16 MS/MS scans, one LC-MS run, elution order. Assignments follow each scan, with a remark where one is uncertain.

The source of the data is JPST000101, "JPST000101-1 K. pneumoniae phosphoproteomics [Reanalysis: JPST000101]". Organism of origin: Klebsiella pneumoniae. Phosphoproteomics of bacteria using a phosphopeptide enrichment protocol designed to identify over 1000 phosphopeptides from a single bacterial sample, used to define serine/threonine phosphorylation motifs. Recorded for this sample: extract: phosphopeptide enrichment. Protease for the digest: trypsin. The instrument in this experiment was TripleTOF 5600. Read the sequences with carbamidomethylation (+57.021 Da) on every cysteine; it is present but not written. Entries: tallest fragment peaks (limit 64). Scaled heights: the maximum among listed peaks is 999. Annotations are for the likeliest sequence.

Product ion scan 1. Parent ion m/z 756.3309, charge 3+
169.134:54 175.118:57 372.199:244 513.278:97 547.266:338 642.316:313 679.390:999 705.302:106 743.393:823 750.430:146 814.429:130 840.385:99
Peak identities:
175.118  y1 +R
547.266  y4 +QM[Oxidation]P
743.393  y6 +PV
372.199  y6^2+
814.429  y7 +A
513.278  b4
642.316  b5 +E
679.390  y6-64
750.430  y7-64
840.385  b7-98
Candidate: NRLEES[Phospho]EASNDQAPVQM[Oxidation]PR, 65%; alternatively NRLEESEAS[Phospho]NDQAPVQM[Oxidation]PR, 25%

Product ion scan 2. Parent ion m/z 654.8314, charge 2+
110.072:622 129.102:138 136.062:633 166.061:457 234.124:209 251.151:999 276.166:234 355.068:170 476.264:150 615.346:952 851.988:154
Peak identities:
276.166  y2 +TR
615.346  y5 +PIE
251.151  b2 +LH
110.072  immonium H
Candidate: LHNDVDPIETR, 90%
Elemental formula: C55H89N17O20; Calculated monoisotopic mass: 1307.6470 Da; Cleavages seen: 3 of 10; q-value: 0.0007

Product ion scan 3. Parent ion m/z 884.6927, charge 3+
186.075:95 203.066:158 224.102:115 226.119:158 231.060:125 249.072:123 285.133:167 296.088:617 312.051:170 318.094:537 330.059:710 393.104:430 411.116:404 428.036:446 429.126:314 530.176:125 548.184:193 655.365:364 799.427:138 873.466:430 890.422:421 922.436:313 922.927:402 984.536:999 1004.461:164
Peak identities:
249.072  y2 +DD
655.365  b5
799.427  b7 +SG
984.536  b9 +GK
922.436  b17^2+
231.060  y2-18
318.094  y3-98
548.184  y5-98
Candidate: RFHTLSGGKPQM[Oxidation]EGADDYTES[Phospho]DD, 70%; alternatively RFHTLSGGKPQM[Oxidation]EGADDYT[Phospho]ESDD, 10%; alternatively RFHTLSGGKPQM[Oxidation]EGADDY[Phospho]TESDD, 5%
Protein: Macrodomain Ori protein (yifE_2, A0A2X3CS27)

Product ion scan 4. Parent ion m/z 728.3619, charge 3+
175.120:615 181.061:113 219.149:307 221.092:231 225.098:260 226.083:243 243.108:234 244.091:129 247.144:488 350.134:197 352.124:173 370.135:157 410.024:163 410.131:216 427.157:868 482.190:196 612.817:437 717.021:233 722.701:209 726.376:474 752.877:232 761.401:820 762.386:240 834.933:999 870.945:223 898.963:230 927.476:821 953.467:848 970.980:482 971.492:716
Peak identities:
175.120  y1 +R
761.401  y14^2+
834.933  y15^2+ +F
898.963  y17^2+ +GA
927.476  y18^2+ +G
970.980  y19^2+ +S
243.108  b2 +QN
752.877  y14-17^2+
225.098  b2-18
226.083  b2-17
370.135  b4-17
427.157  b5-17
Candidate: QNSGGAFANINRPVSGATHER, 90%
Elemental formula: C90H143N33O31; Calculated monoisotopic mass: 2182.0628 Da; Cleavages seen: 6 of 20; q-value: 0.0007

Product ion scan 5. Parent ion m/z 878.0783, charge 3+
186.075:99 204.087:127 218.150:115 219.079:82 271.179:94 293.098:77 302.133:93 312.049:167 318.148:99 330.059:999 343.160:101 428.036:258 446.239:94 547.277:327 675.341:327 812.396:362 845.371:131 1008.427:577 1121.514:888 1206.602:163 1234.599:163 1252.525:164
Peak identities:
218.150  y2 +AK
446.239  y4 +NN
547.277  y5 +T
675.341  y6 +Q
812.396  y7 +H
845.371  b7
1008.427  b8 +Y
1121.514  b9 +I
1234.599  b10 +I
1206.602  a10
Candidate: LSDEERDYIIGGQESQHQTNNAK, 90%
Elemental formula: C108H170N34O43; Calculated monoisotopic mass: 2631.2161 Da; Cleavages seen: 9 of 22; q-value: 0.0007

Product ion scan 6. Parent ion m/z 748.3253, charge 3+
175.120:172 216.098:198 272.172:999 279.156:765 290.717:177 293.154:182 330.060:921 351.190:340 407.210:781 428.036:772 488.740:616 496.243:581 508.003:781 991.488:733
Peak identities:
175.120  y1 +R
272.172  y2 +P
351.190  b3 +GRH
293.154  b5^2+ +PH
407.210  b7^2+ +LD
488.740  b8^2+ +Y
Candidate: GRHPHLDYFDAECDEEPR, 90%
Elemental formula: C95H135N29O33S; Calculated monoisotopic mass: 2241.9498 Da; Cleavages seen: 6 of 17; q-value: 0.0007; Protein: DUF1998 domain-containing protein (FME62_29470, A0A332AZV9)

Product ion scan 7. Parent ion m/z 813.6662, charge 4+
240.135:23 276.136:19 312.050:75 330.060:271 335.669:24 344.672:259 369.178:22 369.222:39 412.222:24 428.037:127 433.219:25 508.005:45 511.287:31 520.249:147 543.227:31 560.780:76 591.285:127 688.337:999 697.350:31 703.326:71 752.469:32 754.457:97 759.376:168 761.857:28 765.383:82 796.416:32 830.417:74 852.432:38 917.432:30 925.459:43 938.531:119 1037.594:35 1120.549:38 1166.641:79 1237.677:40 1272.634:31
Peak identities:
433.219  y4
520.249  y5 +S
591.285  y6 +A
688.337  y7 +P
344.672  y7^2+
759.376  y8 +A
830.417  y9 +A
917.432  y10 +S
752.469  b7
938.531  b9 +AD
1037.594  b10 +V
1166.641  b11 +E
1237.677  b12 +A
335.669  y7-18^2+
240.135  int. AAP
412.222  int. PSVQ
511.287  int. PSVQV
Candidate: KLPSVQVADVEATQQEEKPVASSAAPASSGNR, 90%
Elemental formula: C136H227N41O51; Calculated monoisotopic mass: 3250.6430 Da; Cleavages seen: 12 of 31; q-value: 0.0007; Protein: LPS-assembly lipoprotein LptE (rlpB, A6T6A2)

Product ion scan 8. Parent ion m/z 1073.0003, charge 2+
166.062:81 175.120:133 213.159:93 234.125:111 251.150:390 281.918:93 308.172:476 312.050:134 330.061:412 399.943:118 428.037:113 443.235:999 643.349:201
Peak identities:
175.120  y1 +R
443.235  y4 +PGN
643.349  y6 +SL
251.150  b2 +IH
308.172  b3 +G
Candidate: IHGLAECM[Oxidation]QGEM[Oxidation]ISLPGNR, 90%
Elemental formula: C87H145N27O30S3; Calculated monoisotopic mass: 2143.9813 Da; Cleavages seen: 5 of 18; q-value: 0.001; Protein: ATP synthase subunit alpha (atpA, A6TG38)

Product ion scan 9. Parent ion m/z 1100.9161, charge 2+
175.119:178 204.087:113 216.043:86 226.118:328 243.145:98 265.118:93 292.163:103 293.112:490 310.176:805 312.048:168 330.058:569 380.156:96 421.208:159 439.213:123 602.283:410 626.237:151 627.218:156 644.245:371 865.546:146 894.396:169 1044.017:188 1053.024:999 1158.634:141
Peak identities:
310.176  y2 +YK
439.213  y3 +E
602.283  y4 +Y
894.396  y6 +YE
644.245  b5
421.208  y3-18
626.237  b5-18
627.218  b5-17
216.043  immonium Y(ph)
Candidate: ASNKY[Phospho]GEY[Phospho]AYYEYEYK, 45%; alternatively ASNKY[Phospho]GEYAY[Phospho]YEYEYK, 20%; alternatively AS[Phospho]NKYGEY[Phospho]AYYEYEYK, 10%; alternatively AS[Phospho]NKY[Phospho]GEYAYYEYEYK, 5%

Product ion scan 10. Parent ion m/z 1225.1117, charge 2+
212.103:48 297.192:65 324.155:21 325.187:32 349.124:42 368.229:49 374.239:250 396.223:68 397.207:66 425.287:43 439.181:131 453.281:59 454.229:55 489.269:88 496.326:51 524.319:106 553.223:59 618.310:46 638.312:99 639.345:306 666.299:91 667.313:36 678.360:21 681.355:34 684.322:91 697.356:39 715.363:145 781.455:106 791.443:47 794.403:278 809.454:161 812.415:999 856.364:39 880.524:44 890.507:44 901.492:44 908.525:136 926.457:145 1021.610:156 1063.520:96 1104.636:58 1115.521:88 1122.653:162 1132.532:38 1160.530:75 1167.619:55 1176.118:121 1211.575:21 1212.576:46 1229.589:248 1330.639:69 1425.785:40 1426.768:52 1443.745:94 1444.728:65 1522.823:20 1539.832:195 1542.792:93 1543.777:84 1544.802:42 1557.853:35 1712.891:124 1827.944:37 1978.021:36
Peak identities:
374.239  y4
489.269  y5 +D
618.310  y6 +E
715.363  y7 +P
812.415  y8 +P
926.457  y9 +N
1063.520  y10 +H
453.281  b5
524.319  b6 +A
639.345  b7 +D
809.454  b9 +GI
908.525  b10 +V
1021.610  b11 +I
1122.653  b12 +T
697.356  y7-18
794.403  y8-18
1229.589  y12-98
1330.639  y13-98
1443.745  y14-98
1542.792  y15-98
1712.891  y17-98
1827.944  y18-98
678.360  b8-18
791.443  b9-18
890.507  b10-18
1104.636  b12-18
1425.785  b15-98
1539.832  b16-98
1978.021  b20-98
425.287  a5
496.326  a6
781.455  a9
880.524  a10
1176.118  precursor-98^2+
212.103  int. NP
324.155  int. PPE
325.187  int. GGPL
397.207  int. PLAD
439.181  int. PPED
454.229  int. PLADG
553.223  int. PPEDGG
Candidate: KGGPLADGIVITPS[Phospho]HNPPEDGGIK, 99%
Elemental formula: C104H170N29O37P; Calculated monoisotopic mass: 2448.2050 Da; Cleavages seen: 14 of 23; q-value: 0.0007

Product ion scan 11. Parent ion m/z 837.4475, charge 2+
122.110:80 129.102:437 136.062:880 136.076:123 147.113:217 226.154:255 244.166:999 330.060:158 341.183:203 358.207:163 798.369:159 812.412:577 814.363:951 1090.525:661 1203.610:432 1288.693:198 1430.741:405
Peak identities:
147.113  y1 +K
244.166  y2 +P
358.207  y3 +N
814.363  b7
1090.525  b9 +YL
1203.610  b10 +L
1430.741  b12 +IN
129.102  y1-18
226.154  y2-18
341.183  y3-17
136.076  immonium Y
Candidate: RLENGEDYLLINPK, 90%
Elemental formula: C74H120N20O24; Calculated monoisotopic mass: 1672.8784 Da; Cleavages seen: 6 of 13; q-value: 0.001

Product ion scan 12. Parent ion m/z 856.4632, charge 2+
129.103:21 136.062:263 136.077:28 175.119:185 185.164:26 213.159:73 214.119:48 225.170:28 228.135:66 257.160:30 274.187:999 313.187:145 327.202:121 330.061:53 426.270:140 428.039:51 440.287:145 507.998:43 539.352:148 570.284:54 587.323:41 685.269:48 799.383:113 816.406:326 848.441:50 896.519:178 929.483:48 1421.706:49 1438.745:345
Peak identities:
175.119  y1 +R
274.187  y2 +V
587.323  y5 +PTD
896.519  y8 +IPV
816.406  b7
929.483  b8 +I
1438.745  b13
257.160  y2-17
570.284  y5-17
799.383  b7-17
1421.706  b13-17
Candidate: RLLGTCDIPVPTDVR, 90%
Elemental formula: C73H126N22O23S; Calculated monoisotopic mass: 1710.9087 Da; Cleavages seen: 5 of 14; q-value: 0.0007

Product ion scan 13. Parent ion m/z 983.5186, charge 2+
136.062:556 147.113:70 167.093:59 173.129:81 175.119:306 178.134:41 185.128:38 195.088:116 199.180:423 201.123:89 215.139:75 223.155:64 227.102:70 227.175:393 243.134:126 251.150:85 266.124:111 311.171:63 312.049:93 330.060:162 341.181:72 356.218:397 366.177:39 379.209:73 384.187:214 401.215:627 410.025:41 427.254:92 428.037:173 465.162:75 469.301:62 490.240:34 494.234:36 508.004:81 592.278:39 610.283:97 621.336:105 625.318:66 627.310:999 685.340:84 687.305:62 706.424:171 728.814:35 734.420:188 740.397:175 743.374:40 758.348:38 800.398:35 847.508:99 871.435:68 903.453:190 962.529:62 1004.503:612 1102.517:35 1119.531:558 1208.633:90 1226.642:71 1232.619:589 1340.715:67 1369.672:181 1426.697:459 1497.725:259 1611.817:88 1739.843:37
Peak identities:
175.119  y1 +R
401.215  y3 +PE
627.310  y5 +PE
740.397  y6 +I
903.453  y7 +Y
1004.503  y8 +T
1119.531  y9 +D
1232.619  y10 +L
1369.672  y11 +H
685.340  y11^2+
1426.697  y12 +G
1497.725  y13 +A
227.175  b2 +II
356.218  b3 +E
469.301  b4 +L
734.420  b7 +AGH
847.508  b8 +L
962.529  b9 +D
1226.642  b11 +TY
384.187  y3-17
610.283  y5-17
1208.633  b11-18
199.180  a2
706.424  a7
167.093  int. GH-28
185.128  int. LA
195.088  int. GH
215.139  int. IE-28
223.155  int. HL-28
227.102  int. PE
243.134  int. IE
251.150  int. HL
266.124  int. AGH
366.177  int. HLD
379.209  int. LAGH
427.254  int. IELA
Candidate: IIELAGHLDTYIPEPER, 99%
Elemental formula: C89H140N22O28; Calculated monoisotopic mass: 1965.0207 Da; Cleavages seen: 13 of 16; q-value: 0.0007; Protein: Elongation factor Tu (tufA, A6TEX7)

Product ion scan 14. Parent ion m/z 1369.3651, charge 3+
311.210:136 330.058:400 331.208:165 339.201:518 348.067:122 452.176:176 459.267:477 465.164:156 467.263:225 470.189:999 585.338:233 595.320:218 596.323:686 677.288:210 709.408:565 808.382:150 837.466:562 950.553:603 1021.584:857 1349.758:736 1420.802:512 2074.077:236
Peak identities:
331.208  y3 +VGR
459.267  y4 +Q
596.323  y5 +H
709.408  y6 +L
837.466  y7 +Q
950.553  y8 +L
1021.584  y9 +A
1349.758  y12 +SQL
1420.802  y13 +A
2074.077  y19
470.189  b5
467.263  y8-17^2+
452.176  b5-18
Candidate: [Gln->pyro-Glu]-QAADTPEIQQLQQQVEQNPEDAQLASQLALQLHQVGR, 90%
Elemental formula: C174H281N53O62; Calculated monoisotopic mass: 4105.0465 Da; Cleavages seen: 11 of 36; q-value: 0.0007

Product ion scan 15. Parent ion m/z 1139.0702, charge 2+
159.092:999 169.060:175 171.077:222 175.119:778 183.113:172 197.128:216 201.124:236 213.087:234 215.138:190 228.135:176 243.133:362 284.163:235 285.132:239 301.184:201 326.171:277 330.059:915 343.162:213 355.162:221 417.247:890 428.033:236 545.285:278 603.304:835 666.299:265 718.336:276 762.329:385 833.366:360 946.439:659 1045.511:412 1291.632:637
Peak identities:
175.119  y1 +R
417.247  y3 +LE
603.304  y5 +AD
718.336  y6 +D
833.366  y7 +D
946.439  y8 +L
1045.511  y9 +V
1291.632  y11 +FV
171.077  b2-18
284.163  b3-18
197.128  int. TL-18
215.138  int. TL
228.135  int. LGG
243.133  int. LE
Candidate: STLELGGNDVFVVLDDADLER, 90%
Elemental formula: C98H157N25O37; Calculated monoisotopic mass: 2276.1172 Da; Cleavages seen: 8 of 20; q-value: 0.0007

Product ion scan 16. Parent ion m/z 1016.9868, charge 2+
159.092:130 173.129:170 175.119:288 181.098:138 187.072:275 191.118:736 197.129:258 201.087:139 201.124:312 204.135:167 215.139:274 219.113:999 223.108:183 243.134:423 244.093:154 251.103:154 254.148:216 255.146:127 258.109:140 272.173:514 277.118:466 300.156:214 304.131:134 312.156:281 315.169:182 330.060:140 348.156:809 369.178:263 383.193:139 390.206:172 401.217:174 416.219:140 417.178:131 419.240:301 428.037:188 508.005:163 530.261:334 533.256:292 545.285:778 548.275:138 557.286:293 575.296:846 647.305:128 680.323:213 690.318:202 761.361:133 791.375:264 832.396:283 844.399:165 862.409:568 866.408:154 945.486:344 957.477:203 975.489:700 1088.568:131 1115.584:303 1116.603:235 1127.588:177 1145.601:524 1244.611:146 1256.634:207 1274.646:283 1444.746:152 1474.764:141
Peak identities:
175.119  y1 +R
272.173  y2 +P
419.240  y3 +F
219.113  b2 +AF
348.156  b3 +E
548.275  b5 +IS
255.146  y2-17
575.296  y5-98
690.318  y6-98
791.375  y7-98
862.409  y8-98
975.489  y9-98
1088.568  y10-98
1145.601  y11-98
1274.646  y12-98
1474.764  y14-98
530.261  b5-18
191.118  a2
173.129  int. IS-28
187.072  int. EG
201.124  int. IS
215.139  int. EI-28
243.134  int. EI
277.118  int. FE
300.156  int. LEG
390.206  int. FEI
Candidate: AFEISLEGIIATDSS[Phospho]FPR, 60%; alternatively AFEISLEGIIATDS[Phospho]SFPR, 40%
Protein: Uncharacterized protein (A4GZH8)